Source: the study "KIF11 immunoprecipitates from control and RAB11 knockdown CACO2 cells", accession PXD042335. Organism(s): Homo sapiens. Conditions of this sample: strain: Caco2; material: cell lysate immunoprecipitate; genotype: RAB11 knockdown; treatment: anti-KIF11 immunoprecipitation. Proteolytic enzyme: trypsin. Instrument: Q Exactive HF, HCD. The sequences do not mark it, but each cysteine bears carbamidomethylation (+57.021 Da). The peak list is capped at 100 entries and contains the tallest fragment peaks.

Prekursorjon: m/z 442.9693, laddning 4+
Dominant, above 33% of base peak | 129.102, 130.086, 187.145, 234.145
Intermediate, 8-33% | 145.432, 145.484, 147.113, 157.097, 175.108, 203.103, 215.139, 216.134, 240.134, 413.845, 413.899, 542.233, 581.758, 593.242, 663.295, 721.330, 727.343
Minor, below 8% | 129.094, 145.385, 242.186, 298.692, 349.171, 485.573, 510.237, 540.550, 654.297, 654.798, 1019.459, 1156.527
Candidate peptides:
* TTIKEISM[Oxidation]QKEDDSK (prob. 0.99)
Modifications: oxidation on M8
Chemical formula: C72H125N19O30S
Theoretical neutral mass: 1767.8560 Da
Precursor mass error: -4.5 ppm
Cleavages seen: 9 of 14
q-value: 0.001
From protein: Desmoplakin (DSP, P15924)
Location: 1219-1233
Organism: Homo sapiens
Order taken from the database: E5-I6, S7-Q9, E11-D12
Assignments:
129.10 y_1-H2O
130.09 y_1-NH3
147.11 y_1
175.11 a_2
187.15 int TI-CO
203.10 b_2
215.14 int TI
216.13 y_2-H2O
234.15 y_2
242.19 int IK
349.17 y_3
510.24 y_9-CH4SO 2+
542.23 y_9 2+
593.24 y_5
654.30 y_11-H2O 2+
654.80 y_11-H2O 2+ M+1
663.30 y_11 2+
721.33 y_6
727.34 y_12 2+
1019.46 y_9-CH4SO